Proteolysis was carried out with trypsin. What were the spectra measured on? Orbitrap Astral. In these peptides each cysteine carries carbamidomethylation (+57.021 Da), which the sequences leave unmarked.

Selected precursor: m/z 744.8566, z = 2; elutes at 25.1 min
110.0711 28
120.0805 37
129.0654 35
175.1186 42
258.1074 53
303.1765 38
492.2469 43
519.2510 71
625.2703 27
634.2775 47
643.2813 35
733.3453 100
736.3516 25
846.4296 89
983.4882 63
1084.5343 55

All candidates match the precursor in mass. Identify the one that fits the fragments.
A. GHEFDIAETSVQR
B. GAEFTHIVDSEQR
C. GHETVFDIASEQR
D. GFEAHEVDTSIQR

Chosen: B (GAEFTHIVDSEQR). Matched fragment ions of the b and y series: 2 for A, 12 for B, 3 for C and 3 for D.

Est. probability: 99%
Marked peaks:
y6 733.35
y7 846.43
y4 519.25
y8 983.49
y9 1084.53
b3 258.11
y5 634.28
y8^2+ 492.25
y1 175.12
y2 303.18
imm(F) 120.08
b6 643.28
b2 129.07
imm(H) 110.07
b6-H2O 625.27